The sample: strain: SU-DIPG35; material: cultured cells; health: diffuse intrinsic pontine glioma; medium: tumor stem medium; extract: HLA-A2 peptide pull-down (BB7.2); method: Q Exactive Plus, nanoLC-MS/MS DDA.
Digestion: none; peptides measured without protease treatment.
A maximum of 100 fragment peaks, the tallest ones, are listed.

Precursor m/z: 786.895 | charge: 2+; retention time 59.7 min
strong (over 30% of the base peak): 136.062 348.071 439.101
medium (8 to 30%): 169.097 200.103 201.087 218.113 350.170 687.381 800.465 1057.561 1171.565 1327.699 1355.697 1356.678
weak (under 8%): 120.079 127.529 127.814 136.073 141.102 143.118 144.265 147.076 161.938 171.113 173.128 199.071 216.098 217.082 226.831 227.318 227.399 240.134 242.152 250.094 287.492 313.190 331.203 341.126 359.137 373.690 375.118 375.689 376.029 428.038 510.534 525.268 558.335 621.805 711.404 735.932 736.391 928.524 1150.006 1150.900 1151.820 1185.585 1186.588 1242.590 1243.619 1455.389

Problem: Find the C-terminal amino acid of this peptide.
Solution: A (alanine).

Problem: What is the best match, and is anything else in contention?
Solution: GLSEEEQLERALQA [high, 99%]

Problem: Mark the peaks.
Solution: 1355.70 is b12, 1057.56 is y9, 687.38 is y6, 200.10 is y2-H2O, 201.09 is y2-NH3, 1171.57 is b10, 218.11 is y2, 800.47 is y7, 928.52 is y8, 1186.59 is y10, 1242.59 is b11, 143.12 is a2, 171.11 is b2, 240.13 is b3-H2O, 558.34 is y5, 621.81 is b11++, 313.19 is y3-H2O, 331.20 is y3